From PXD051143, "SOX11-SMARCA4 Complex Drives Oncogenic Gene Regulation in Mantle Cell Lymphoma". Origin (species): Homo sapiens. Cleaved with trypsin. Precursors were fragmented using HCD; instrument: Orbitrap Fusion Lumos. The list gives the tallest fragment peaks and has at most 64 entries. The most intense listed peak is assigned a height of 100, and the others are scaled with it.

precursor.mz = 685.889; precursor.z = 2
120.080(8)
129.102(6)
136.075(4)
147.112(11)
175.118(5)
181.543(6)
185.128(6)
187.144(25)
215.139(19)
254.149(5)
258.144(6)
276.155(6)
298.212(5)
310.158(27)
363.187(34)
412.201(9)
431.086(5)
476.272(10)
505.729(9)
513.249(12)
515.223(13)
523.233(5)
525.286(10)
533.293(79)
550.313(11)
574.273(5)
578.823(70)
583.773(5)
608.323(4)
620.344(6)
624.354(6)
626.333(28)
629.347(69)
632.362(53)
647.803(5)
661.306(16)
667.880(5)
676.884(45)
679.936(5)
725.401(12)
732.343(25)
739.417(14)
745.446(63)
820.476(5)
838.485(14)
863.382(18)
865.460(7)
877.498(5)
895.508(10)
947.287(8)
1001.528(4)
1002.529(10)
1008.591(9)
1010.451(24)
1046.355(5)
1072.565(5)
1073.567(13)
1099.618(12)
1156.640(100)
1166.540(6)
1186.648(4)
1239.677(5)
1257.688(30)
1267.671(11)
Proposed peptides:
#1 SGRPS(fo)LRLLSEK [0.40]
#2 S(fo)GRPSLRLLSEK [0.35]
#3 (fo)-SGRPSLRLLSEK [0.10]
#4 other [0.15]
The site of the modification is ambiguous.
Organism: Homo sapiens
Measured neutral mass: 1369.763 Da
Fragment annotation under the best match:
m/z 147.112: y1
m/z 276.155: y2
m/z 363.187: y3
m/z 476.272: y4
m/z 745.446: y6
m/z 513.249: b5
m/z 626.333: b6
m/z 895.508: b8
m/z 1008.591: b9
m/z 129.102: y1-H2O
m/z 258.144: y2-H2O
m/z 608.323: b6-H2O
m/z 877.498: b8-H2O
m/z 676.884: parent-H2O²⁺